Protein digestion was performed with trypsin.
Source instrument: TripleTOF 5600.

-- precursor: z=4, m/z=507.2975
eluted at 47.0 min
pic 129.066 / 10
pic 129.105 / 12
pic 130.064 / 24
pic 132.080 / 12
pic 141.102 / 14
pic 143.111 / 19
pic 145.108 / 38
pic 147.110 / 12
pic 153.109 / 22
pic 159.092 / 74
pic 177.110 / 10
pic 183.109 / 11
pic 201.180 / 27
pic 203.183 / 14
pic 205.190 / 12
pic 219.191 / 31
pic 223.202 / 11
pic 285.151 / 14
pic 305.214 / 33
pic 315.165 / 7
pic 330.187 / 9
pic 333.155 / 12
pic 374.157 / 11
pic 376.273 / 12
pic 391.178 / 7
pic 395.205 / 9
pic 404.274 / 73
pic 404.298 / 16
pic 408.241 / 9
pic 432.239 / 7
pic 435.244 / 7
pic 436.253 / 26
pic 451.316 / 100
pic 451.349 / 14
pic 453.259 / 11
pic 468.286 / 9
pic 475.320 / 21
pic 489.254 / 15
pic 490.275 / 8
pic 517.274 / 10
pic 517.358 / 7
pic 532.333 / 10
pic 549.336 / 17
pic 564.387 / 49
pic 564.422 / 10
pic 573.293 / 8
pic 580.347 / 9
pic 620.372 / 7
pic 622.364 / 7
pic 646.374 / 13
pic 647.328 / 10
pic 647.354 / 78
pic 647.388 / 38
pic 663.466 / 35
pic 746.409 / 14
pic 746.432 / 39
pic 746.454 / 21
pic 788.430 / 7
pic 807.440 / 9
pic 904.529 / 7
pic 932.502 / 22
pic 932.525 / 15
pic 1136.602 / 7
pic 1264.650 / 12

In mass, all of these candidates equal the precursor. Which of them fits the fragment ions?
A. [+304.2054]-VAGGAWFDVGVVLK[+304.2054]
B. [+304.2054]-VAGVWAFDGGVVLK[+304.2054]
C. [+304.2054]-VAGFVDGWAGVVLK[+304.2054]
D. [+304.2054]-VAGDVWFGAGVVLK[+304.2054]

The answer is D.

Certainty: 99%
Fragment ions: [(129.066, "int AG"), (159.092, "imm(W)"), (285.151, "int GAGV"), (305.214, "whole tag"), (333.155, "int FGAG"), (376.273, "a1"), (391.178, "int WFG"), (404.274, "b1"), (451.316, "y1"), (475.320, "b2"), (532.333, "b3"), (564.387, "y2"), (647.354, "b4"), (663.466, "y3"), (746.432, "b5"), (932.525, "b6"), (1136.602, "b8"), (1264.650, "b10")]